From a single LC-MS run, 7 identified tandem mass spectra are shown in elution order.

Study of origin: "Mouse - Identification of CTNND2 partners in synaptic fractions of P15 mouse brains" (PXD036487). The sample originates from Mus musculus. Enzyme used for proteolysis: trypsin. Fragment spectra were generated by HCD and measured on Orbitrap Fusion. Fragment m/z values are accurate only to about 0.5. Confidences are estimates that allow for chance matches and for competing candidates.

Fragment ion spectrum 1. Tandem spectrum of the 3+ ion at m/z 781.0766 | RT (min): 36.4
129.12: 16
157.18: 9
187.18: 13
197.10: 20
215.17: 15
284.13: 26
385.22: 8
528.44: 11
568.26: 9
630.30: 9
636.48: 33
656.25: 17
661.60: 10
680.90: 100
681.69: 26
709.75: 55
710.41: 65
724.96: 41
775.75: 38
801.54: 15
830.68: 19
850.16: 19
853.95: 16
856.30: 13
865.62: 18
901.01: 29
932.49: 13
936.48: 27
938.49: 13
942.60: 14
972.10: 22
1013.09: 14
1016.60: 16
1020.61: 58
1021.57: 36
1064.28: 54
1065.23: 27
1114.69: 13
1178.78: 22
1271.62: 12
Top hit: LTSPAAAEKPDLAGYEAQGARPK (very high)
PTMs: none
Order not fixed by the main ion series: P4-A6, E8-Y15, E16-A17, G19-K23
Annotation:
129.12: 16 [y(1)-H2O]
157.18: 9 [unknown]
187.18: 13 [a(2)]
197.10: 20 [b(2)-H2O]
215.17: 15 [b(2)]
284.13: 26 [b(3)-H2O]
385.22: 8 [unknown]
528.44: 11 [y(5)]
568.26: 9 [unknown]
630.30: 9 [unknown]
636.48: 33 [unknown]
656.25: 17 [y(6)]
661.60: 10 [unknown]
680.90: 100 [y(20)+++]
681.69: 26 [unknown]
709.75: 55 [y(21)+++]
710.41: 65 [unknown]
724.96: 41 [unknown]
775.75: 38 [unknown]
801.54: 15 [unknown]
830.68: 19 [unknown]
850.16: 19 [unknown]
853.95: 16 [unknown]
856.30: 13 [y(8)]
865.62: 18 [y(16)++]
901.01: 29 [y(17)++]
932.49: 13 [unknown]
936.48: 27 [unknown]
938.49: 13 [a(10)]
942.60: 14 [unknown]
972.10: 22 [unknown]
1013.09: 14 [unknown]
1016.60: 16 [unknown]
1020.61: 58 [y(20)++]
1021.57: 36 [unknown]
1064.28: 54 [y(21)++]
1065.23: 27 [unknown]
1114.69: 13 [y(22)++]
1178.78: 22 [unknown]
1271.62: 12 [unknown]

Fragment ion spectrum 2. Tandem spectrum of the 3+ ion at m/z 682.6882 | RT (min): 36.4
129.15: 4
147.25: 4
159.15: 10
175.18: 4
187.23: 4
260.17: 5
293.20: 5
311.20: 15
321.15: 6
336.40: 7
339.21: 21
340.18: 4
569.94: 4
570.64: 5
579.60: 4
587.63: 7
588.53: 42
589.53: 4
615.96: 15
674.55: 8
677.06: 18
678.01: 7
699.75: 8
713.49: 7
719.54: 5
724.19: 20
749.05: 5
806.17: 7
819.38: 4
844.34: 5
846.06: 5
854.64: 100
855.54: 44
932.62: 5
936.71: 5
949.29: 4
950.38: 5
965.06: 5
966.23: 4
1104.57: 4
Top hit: GGSHPNAGPLATEADRVIQR (high)
PTMs: none
Order not fixed by the main ion series: G1-S3, G8-D15, R16-Q19
Annotation:
129.15: 4 [unknown]
147.25: 4 [unknown]
159.15: 10 [unknown]
175.18: 4 [y(1)]
187.23: 4 [unknown]
260.17: 5 [unknown]
293.20: 5 [unknown]
311.20: 15 [b(7)++ or a(4)]
321.15: 6 [b(4)-H2O]
336.40: 7 [y(5)++]
339.21: 21 [b(4)]
340.18: 4 [unknown]
569.94: 4 [unknown]
570.64: 5 [unknown]
579.60: 4 [unknown]
587.63: 7 [unknown]
588.53: 42 [unknown]
589.53: 4 [unknown]
615.96: 15 [y(17)+++]
674.55: 8 [unknown]
677.06: 18 [precursor-H2O+++]
678.01: 7 [unknown]
699.75: 8 [unknown]
713.49: 7 [y(13)++]
719.54: 5 [unknown]
724.19: 20 [unknown]
749.05: 5 [y(14)++]
806.17: 7 [y(15)++]
819.38: 4 [unknown]
844.34: 5 [unknown]
846.06: 5 [unknown]
854.64: 100 [y(16)++]
855.54: 44 [unknown]
932.62: 5 [unknown]
936.71: 5 [b(19)++]
949.29: 4 [unknown]
950.38: 5 [unknown]
965.06: 5 [unknown]
966.23: 4 [unknown]
1104.57: 4 [unknown]

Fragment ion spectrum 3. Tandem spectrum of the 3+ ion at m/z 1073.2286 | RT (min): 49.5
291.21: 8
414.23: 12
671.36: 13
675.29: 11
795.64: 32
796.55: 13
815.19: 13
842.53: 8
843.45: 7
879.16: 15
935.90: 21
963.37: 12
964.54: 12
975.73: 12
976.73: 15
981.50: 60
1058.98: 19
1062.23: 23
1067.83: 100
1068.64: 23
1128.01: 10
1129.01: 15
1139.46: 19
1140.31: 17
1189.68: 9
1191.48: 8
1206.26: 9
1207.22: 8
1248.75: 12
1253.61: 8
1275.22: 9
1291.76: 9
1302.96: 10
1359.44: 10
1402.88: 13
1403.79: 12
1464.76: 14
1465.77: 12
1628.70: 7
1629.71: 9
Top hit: YLHSLNIVHRDIKPENLLVYEHQDGSK (high)
PTMs: none
Order not fixed by the main ion series: Y1-L2, N6-V8, H9-D11, P14-V19, Y20-E21, H22-D24, G25-K27
Annotation:
291.21: 8 [y(3)]
414.23: 12 [b(3)]
671.36: 13 [y(6)]
675.29: 11 [b(11)++]
795.64: 32 [b(13)++]
796.55: 13 [unknown]
815.19: 13 [y(14)++]
842.53: 8 [unknown]
843.45: 7 [unknown]
879.16: 15 [y(15)++]
935.90: 21 [y(16)++ or y(24)+++]
963.37: 12 [y(8)]
964.54: 12 [unknown]
975.73: 12 [unknown]
976.73: 15 [b(24)+++]
981.50: 60 [y(25)+++]
1058.98: 19 [unknown]
1062.23: 23 [y(18)-H2O++ or y(9)]
1067.83: 100 [unknown]
1068.64: 23 [unknown]
1128.01: 10 [b(19)++]
1129.01: 15 [unknown]
1139.46: 19 [y(19)++]
1140.31: 17 [unknown]
1189.68: 9 [unknown]
1191.48: 8 [unknown]
1206.26: 9 [unknown]
1207.22: 8 [unknown]
1248.75: 12 [unknown]
1253.61: 8 [unknown]
1275.22: 9 [unknown]
1291.76: 9 [unknown]
1302.96: 10 [y(22)++]
1359.44: 10 [y(23)++]
1402.88: 13 [y(24)++ or y(12)]
1403.79: 12 [unknown]
1464.76: 14 [b(24)++]
1465.77: 12 [unknown]
1628.70: 7 [y(14)]
1629.71: 9 [unknown]

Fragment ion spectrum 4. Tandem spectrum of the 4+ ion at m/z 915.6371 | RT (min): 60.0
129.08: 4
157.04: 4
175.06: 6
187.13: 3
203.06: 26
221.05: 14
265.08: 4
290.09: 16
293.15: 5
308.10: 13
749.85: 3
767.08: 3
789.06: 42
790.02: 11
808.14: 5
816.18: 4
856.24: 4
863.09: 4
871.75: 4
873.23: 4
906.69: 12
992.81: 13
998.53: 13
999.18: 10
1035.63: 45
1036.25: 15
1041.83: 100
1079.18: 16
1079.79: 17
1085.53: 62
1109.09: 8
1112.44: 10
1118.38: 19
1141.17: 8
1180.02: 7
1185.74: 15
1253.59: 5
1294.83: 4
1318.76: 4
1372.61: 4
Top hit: EYVLLHESSDTSELDRKEDEDDEEEEMVSDS (high)
PTMs: none
Order not fixed by the main ion series: E1-Y2, V3-S12, L14-D19, E20-E25, M27-V28
Annotation:
129.08: 4 [unknown]
157.04: 4 [unknown]
175.06: 6 [unknown]
187.13: 3 [unknown]
203.06: 26 [y(2)-H2O]
221.05: 14 [y(2)]
265.08: 4 [a(2)]
290.09: 16 [y(3)-H2O]
293.15: 5 [b(2)]
308.10: 13 [y(3)]
749.85: 3 [b(19)+++]
767.08: 3 [y(19)+++]
789.06: 42 [unknown]
790.02: 11 [unknown]
808.14: 5 [unknown]
816.18: 4 [unknown]
856.24: 4 [unknown]
863.09: 4 [unknown]
871.75: 4 [unknown]
873.23: 4 [unknown]
906.69: 12 [unknown]
992.81: 13 [unknown]
998.53: 13 [b(25)+++]
999.18: 10 [unknown]
1035.63: 45 [b(26)-H2O+++]
1036.25: 15 [y(9)-H2O]
1041.83: 100 [b(26)+++]
1079.18: 16 [unknown]
1079.79: 17 [unknown]
1085.53: 62 [y(18)++]
1109.09: 8 [unknown]
1112.44: 10 [unknown]
1118.38: 19 [b(28)+++]
1141.17: 8 [unknown]
1180.02: 7 [unknown]
1185.74: 15 [b(30)+++]
1253.59: 5 [unknown]
1294.83: 4 [unknown]
1318.76: 4 [unknown]
1372.61: 4 [unknown]

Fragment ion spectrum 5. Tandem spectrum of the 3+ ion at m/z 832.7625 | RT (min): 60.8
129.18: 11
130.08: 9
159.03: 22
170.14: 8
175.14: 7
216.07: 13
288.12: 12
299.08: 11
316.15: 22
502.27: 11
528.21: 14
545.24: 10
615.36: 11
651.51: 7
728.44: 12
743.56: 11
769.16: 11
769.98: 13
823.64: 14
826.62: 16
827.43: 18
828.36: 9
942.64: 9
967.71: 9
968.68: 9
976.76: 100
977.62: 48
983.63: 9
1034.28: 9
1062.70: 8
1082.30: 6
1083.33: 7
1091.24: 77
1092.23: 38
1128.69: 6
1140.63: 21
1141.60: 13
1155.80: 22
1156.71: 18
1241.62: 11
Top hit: WEGGDPGVSNQKTPTTILLTPER (very high)
PTMs: none
Order not fixed by the main ion series: P6-K12, P14-T15, T16-I17, T20-E22
Annotation:
129.18: 11 [unknown]
130.08: 9 [unknown]
159.03: 22 [unknown]
170.14: 8 [unknown]
175.14: 7 [y(1)]
216.07: 13 [unknown]
288.12: 12 [a(2)]
299.08: 11 [unknown]
316.15: 22 [b(2)]
502.27: 11 [y(4)]
528.21: 14 [b(5)-NH3]
545.24: 10 [b(5)]
615.36: 11 [y(5)]
651.51: 7 [y(18)+++]
728.44: 12 [y(6)]
743.56: 11 [unknown]
769.16: 11 [unknown]
769.98: 13 [unknown]
823.64: 14 [unknown]
826.62: 16 [unknown]
827.43: 18 [unknown]
828.36: 9 [unknown]
942.64: 9 [y(8)]
967.71: 9 [y(18)-H2O++]
968.68: 9 [unknown]
976.76: 100 [y(18)++]
977.62: 48 [unknown]
983.63: 9 [unknown]
1034.28: 9 [y(19)++]
1062.70: 8 [y(20)++]
1082.30: 6 [y(21)-H2O++]
1083.33: 7 [unknown]
1091.24: 77 [y(21)++]
1092.23: 38 [unknown]
1128.69: 6 [unknown]
1140.63: 21 [y(10)]
1141.60: 13 [y(10) 13C]
1155.80: 22 [y(22)++]
1156.71: 18 [unknown]
1241.62: 11 [y(11)]

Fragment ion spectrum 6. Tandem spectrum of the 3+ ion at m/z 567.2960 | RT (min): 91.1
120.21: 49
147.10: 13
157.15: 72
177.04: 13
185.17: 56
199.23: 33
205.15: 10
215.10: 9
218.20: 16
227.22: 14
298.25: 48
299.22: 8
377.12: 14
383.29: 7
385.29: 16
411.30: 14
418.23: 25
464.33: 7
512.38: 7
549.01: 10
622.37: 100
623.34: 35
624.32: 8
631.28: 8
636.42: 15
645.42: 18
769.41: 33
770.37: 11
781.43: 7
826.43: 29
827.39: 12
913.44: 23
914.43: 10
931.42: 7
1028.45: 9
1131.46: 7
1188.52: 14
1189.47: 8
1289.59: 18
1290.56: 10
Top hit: AILITGCDSGFGFSLAK (very high)
PTMs: none
Order not fixed by the main ion series: A1-I2, G12-F13, S14-L15
Annotation:
120.21: 49 [Imm-F]
147.10: 13 [y(1)]
157.15: 72 [a(2)]
177.04: 13 [unknown]
185.17: 56 [b(2)]
199.23: 33 [unknown]
205.15: 10 [unknown]
215.10: 9 [unknown]
218.20: 16 [y(2)]
227.22: 14 [unknown]
298.25: 48 [b(3)]
299.22: 8 [unknown]
377.12: 14 [unknown]
383.29: 7 [a(4)]
385.29: 16 [y(7)++ or b(8)-H2O++]
411.30: 14 [b(4)]
418.23: 25 [y(4)]
464.33: 7 [unknown]
512.38: 7 [b(5)]
549.01: 10 [unknown]
622.37: 100 [y(6)]
623.34: 35 [y(6) 13C]
624.32: 8 [unknown]
631.28: 8 [unknown]
636.42: 15 [y(13)-H2O++]
645.42: 18 [y(13)++]
769.41: 33 [y(7)]
770.37: 11 [y(7) 13C]
781.43: 7 [unknown]
826.43: 29 [y(8)]
827.39: 12 [y(8) 13C]
913.44: 23 [y(9)]
914.43: 10 [y(9) 13C]
931.42: 7 [b(10)]
1028.45: 9 [y(10)]
1131.46: 7 [y(11)]
1188.52: 14 [y(12)]
1189.47: 8 [y(12) 13C]
1289.59: 18 [y(13)]
1290.56: 10 [y(13) 13C]

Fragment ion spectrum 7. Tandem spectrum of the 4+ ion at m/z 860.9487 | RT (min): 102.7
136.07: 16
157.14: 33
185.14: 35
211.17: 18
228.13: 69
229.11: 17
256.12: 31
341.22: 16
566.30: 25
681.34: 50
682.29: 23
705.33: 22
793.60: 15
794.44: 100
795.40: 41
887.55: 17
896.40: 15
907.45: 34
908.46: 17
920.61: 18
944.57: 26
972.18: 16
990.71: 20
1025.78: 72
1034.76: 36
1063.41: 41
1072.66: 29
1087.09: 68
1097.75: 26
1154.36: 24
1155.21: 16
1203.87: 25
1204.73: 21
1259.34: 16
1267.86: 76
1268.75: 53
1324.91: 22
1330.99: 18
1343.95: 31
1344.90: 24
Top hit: LNLGEEVPVIIHRDNIISDYDQIIDYVER (high)
PTMs: none
Order not fixed by the main ion series: L1-N2, G4-E5, E6-V7, P8-D14, N15-D21, Y26-R29
Annotation:
136.07: 16 [Imm-Y]
157.14: 33 [y(1)-H2O]
185.14: 35 [unknown]
211.17: 18 [b(2)-NH3]
228.13: 69 [b(2)]
229.11: 17 [unknown]
256.12: 31 [unknown]
341.22: 16 [b(3)]
566.30: 25 [y(4)]
681.34: 50 [y(5)]
682.29: 23 [y(5) 13C]
705.33: 22 [unknown]
793.60: 15 [b(14)++]
794.44: 100 [y(6)]
795.40: 41 [y(6) 13C]
887.55: 17 [unknown]
896.40: 15 [y(22)+++]
907.45: 34 [y(7)]
908.46: 17 [y(7) 13C]
920.61: 18 [unknown]
944.57: 26 [unknown]
972.18: 16 [y(24)+++]
990.71: 20 [unknown]
1025.78: 72 [unknown]
1034.76: 36 [unknown]
1063.41: 41 [unknown]
1072.66: 29 [unknown]
1087.09: 68 [unknown]
1097.75: 26 [unknown]
1154.36: 24 [unknown]
1155.21: 16 [unknown]
1203.87: 25 [b(21)++]
1204.73: 21 [unknown]
1259.34: 16 [unknown]
1267.86: 76 [b(22)++]
1268.75: 53 [unknown]
1324.91: 22 [unknown]
1330.99: 18 [unknown]
1343.95: 31 [y(22)++]
1344.90: 24 [unknown]